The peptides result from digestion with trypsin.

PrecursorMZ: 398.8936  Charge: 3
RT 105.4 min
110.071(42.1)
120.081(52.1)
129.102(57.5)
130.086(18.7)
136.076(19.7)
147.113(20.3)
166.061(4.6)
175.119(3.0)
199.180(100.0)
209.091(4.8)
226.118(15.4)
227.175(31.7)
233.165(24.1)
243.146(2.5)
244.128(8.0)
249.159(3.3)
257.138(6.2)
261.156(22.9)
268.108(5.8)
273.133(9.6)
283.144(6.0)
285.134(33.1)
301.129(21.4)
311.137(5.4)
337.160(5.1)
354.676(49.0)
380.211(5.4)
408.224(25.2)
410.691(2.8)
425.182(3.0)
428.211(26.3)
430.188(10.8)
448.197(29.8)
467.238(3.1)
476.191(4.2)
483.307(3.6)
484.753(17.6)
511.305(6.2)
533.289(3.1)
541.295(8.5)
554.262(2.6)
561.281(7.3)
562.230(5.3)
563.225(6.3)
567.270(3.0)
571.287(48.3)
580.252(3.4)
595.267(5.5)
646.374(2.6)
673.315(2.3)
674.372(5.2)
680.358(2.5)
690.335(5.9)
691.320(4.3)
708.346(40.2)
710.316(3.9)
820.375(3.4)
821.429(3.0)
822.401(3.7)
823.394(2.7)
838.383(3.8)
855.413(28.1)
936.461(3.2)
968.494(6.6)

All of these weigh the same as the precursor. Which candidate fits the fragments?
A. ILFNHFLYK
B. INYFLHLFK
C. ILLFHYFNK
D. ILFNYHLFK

C

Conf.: 99%
Identified fragments: [(147.113, "y1 +K"), (261.156, "y2 +N"), (408.224, "y3 +F"), (571.287, "y4 +Y"), (708.346, "y5 +H"), (354.676, "y5^2+"), (855.413, "y6 +F"), (428.211, "y6^2+"), (968.494, "y7 +L"), (484.753, "y7^2+"), (541.295, "y8^2+ +L"), (227.175, "b2 +IL"), (129.102, "y1-18"), (130.086, "y1-17"), (243.146, "y2-18"), (244.128, "y2-17"), (554.262, "y4-17"), (691.320, "y5-17"), (838.383, "y6-17"), (199.180, "a2"), (257.138, "FH-28 internal"), (273.133, "HY-28 internal"), (283.144, "YF-28 internal"), (285.134, "FH internal"), (301.129, "HY internal"), (311.137, "YF internal"), (425.182, "YFN internal"), (448.197, "FHY internal"), (511.305, "LLFH internal"), (561.281, "LFHY internal"), (595.267, "FHYF internal"), (110.071, "immonium H"), (120.081, "immonium F"), (136.076, "immonium Y")]